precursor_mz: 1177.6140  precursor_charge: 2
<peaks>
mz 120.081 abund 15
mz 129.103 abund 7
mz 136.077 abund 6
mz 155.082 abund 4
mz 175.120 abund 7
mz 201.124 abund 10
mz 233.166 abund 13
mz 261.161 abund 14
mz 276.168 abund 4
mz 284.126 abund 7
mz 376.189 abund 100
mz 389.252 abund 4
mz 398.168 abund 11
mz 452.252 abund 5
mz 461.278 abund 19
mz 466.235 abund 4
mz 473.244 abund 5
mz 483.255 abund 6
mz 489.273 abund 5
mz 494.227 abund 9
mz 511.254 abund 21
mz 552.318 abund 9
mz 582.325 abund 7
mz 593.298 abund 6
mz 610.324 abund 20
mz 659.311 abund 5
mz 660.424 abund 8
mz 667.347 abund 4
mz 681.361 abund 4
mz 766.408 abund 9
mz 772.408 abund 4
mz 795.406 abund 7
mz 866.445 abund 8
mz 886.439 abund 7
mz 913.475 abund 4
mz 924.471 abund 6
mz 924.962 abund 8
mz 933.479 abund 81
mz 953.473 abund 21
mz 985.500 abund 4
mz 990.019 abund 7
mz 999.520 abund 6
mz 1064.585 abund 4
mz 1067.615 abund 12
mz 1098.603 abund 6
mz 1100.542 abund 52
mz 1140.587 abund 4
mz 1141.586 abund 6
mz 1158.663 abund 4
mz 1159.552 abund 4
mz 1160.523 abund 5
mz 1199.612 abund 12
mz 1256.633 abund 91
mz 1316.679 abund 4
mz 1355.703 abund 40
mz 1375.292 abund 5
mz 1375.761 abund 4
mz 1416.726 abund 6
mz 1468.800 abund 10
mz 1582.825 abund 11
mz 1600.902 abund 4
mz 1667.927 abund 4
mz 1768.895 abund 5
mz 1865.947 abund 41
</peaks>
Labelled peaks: y1 at 175.120 | y2 at 276.168 | y3 at 389.252 | y4 at 552.318 | y5 at 681.361 | y6 at 795.406 | y7 at 866.445 | y8 at 953.473 | y9 at 1100.542 | y10 at 1199.612 | y11 at 1256.633 | y12 at 1355.703 | y13 at 1468.800 | y14 at 1582.825 | y16 at 1768.895 | y17 at 1865.947 | y17(2+) at 933.479 | y18(2+) at 990.019 | b2 at 261.161 | b3 at 376.189 | b4 at 489.273 | b8 at 886.439 | b9 at 999.520 | y17-H2O(2+) at 924.471 | y17-NH3(2+) at 924.962 | a2 at 233.166 | a4 at 461.278 | PG internal at 155.082 | PGE internal at 284.126 | PGEN internal at 398.168 | PGENL internal at 511.254 | PGENLV internal at 610.324 | immonium F at 120.081 | immonium Y at 136.077
Match: FLDIPGENLVGVFSANEYLTR, 99%
Modifications: none | Calculated monoisotopic mass: 2353.1954 Da | Precursor error: +7.7 ppm | Backbone bonds with an ion: 18 of 20 | Source protein: Glutamate synthase, small subunit (gltA, Q728X6) | Protein's organism: Nitratidesulfovibrio vulgaris | Stretches of unproven order: F1-L2, G6-E7

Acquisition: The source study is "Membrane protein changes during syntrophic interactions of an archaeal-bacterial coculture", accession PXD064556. The study's record names Nitratidesulfovibrio vulgaris str. Hildenborough and Methanococcus maripaludis S2. Recorded for this sample: material: whole cells; medium: CCMA medium, anaerobic, 37 °C; time: stationary phase. Cleavage enzyme: trypsin. Acquired on Orbitrap Exploris 480 with HCD.